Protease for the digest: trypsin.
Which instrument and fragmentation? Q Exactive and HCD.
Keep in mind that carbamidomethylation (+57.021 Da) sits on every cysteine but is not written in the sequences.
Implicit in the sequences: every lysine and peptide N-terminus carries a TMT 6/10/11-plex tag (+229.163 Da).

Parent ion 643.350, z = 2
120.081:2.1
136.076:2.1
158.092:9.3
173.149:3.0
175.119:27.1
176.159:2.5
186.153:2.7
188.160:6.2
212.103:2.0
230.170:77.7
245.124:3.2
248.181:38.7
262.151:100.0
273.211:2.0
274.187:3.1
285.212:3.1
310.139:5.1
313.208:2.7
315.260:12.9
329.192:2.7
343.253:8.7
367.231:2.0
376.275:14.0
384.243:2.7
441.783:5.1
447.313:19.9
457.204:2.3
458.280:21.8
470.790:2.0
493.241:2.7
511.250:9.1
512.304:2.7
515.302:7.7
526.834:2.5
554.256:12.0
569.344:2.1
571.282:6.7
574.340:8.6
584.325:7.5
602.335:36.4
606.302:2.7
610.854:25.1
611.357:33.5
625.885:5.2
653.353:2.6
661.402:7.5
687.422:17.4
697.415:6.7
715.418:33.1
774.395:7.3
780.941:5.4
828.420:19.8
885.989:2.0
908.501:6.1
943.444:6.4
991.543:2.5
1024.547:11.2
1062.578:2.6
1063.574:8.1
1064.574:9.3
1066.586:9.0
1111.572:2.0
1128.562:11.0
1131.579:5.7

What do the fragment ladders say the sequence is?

The neutral mass of the precursor (m/z 643.350, 2+) is 1284.685 Da.

Starting from water plus a proton (19.018), the y series reads from the C-terminus:
y1 175.119: +156.101 = R
y2 262.151: +87.032 = S
y ion 571.282: +309.131 = unidentified residues
y ion 828.420: +257.138 = a gap (could be R + T, in either order)
y ion 943.444: +115.024 = D
From the last y ion to the whole peptide (MH+): 342.25 = L/I with the terminal +229.16

b series, N-terminal end first, starting from the mass of a proton (1.007):
b1 343.253: +342.246 = L/I with the terminal +229.16
b2 458.280: +115.027 = D
b3 515.302: +57.022 = G
b4 602.335: +87.033 = S
b5 715.418: +113.083 = L/I
b ion 1024.547: +309.129 = unidentified residues
b ion 1111.572: +87.025 = S
Step from the final b ion to the whole peptide (MH+ - H2O): 156.11 = R

So far the sequence reads LDGSL<gap 309.129>SR, with masses in place of the unread parts. Each L may be isoleucine.

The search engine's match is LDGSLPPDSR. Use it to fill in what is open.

309.129 Da is PPD, whose residues add up to 309.132.
The peptide's calculated mass is 1284.688 Da.

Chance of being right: 99%
Fragment assignments: [(158.092, "y1-17"), (175.119, "y1"), (230.170, "intact tag"), (245.124, "y2-17"), (262.151, "y2"), (310.139, "internal PPD"), (315.260, "a1"), (343.253, "b1"), (457.204, "y4-17"), (458.280, "b2"), (515.302, "b3"), (554.256, "y5-17"), (571.282, "y5"), (574.340, "a4"), (584.325, "b4-18"), (602.335, "b4"), (687.422, "a5"), (715.418, "b5"), (828.420, "y8"), (943.444, "y9"), (1024.547, "b8"), (1111.572, "b9")]